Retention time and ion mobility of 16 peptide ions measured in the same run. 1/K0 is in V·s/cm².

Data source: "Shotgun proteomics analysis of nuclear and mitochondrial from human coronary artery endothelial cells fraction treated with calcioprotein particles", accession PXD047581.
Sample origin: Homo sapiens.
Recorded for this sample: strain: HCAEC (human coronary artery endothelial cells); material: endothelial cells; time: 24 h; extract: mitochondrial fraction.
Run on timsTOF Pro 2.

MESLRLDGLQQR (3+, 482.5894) RT 22.8 min; 1/K0 = 0.758
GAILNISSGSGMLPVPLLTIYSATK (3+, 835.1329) RT 53.0 min; 1/K0 = 0.985
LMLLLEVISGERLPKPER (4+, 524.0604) RT 46.8 min; 1/K0 = 0.855
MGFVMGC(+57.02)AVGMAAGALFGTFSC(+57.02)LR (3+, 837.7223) RT 54.3 min; 1/K0 = 1.090
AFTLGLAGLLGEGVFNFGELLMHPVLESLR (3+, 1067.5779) RT 54.6 min; 1/K0 = 1.272
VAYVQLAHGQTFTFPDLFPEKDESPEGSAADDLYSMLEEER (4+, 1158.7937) RT 51.2 min; 1/K0 = 1.133
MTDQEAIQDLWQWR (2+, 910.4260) RT 46.4 min; 1/K0 = 1.087
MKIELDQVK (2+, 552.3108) RT 18.7 min; 1/K0 = 0.868
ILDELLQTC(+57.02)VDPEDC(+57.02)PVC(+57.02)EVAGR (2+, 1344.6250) RT 44.8 min; 1/K0 = 1.317
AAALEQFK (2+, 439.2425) RT 14.6 min; 1/K0 = 0.764
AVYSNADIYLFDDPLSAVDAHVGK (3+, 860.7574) RT 47.8 min; 1/K0 = 0.998
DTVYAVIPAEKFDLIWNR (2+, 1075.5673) RT 48.4 min; 1/K0 = 1.215
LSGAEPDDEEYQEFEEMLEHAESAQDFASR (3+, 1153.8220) RT 48.9 min; 1/K0 = 1.080
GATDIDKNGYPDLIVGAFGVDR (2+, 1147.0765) RT 43.6 min; 1/K0 = 1.273
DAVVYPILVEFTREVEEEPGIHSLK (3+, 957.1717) RT 51.7 min; 1/K0 = 1.166
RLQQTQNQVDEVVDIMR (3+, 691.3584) RT 31.1 min; 1/K0 = 0.934